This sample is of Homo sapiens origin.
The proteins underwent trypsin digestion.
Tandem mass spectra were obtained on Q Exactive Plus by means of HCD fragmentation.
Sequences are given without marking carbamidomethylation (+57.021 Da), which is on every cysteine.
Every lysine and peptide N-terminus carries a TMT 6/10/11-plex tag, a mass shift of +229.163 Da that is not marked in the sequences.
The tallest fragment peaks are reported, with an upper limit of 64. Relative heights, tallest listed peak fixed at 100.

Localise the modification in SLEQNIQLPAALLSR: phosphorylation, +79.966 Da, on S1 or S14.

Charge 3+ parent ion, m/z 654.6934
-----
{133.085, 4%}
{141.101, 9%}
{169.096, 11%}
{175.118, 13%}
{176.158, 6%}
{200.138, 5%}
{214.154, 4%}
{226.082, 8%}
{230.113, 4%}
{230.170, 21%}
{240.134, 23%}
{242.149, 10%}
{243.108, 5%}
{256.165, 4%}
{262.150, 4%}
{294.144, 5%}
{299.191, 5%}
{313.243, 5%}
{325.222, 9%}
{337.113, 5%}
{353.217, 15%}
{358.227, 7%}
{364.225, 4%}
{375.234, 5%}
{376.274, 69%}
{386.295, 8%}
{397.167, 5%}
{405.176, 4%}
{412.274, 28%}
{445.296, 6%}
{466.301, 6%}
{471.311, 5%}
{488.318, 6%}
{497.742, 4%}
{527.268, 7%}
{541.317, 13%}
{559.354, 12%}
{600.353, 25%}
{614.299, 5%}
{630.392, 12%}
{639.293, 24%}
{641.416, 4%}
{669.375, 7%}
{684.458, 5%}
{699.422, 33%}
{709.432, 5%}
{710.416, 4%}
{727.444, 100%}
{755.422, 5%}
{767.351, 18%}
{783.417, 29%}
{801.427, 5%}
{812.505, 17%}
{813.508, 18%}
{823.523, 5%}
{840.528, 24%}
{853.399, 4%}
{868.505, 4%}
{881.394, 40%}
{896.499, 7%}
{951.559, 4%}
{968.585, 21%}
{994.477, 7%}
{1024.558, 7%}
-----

So it is S1: S[+79.9663]LEQNIQLPAALLSR. A modification at S1 accounts for b3 at 639.293, y7 at 727.444 and b5 at 881.394, whereas one at S14 does not.

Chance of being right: 99%
Matched peaks: internal PA-CO at 141.101, internal PA at 169.096, y1 at 175.118, internal IQ-CO at 214.154, tag ion at 230.170, internal PAA at 240.134, internal IQ at 242.149, internal QN at 243.108, internal AAL at 256.165, y2 at 262.150, internal LPAA at 353.217, y7++ at 364.225, y3 at 375.234, b1 at 397.167, b2-H3PO4 at 412.274, internal PAALL at 466.301, y4 at 488.318, b3-H3PO4 at 541.317, y5 at 559.354, y6 at 630.392, b3 at 639.293, b4-H3PO4 at 669.375, y7-H2O at 709.432, y7-NH3 at 710.416, y7 at 727.444, b4 at 767.351, b5-H3PO4 at 783.417, y8 at 840.528, a5 at 853.399, b5 at 881.394, b6-H3PO4 at 896.499, y9-NH3 at 951.559, y9 at 968.585, b6 at 994.477, b7-H3PO4 at 1024.558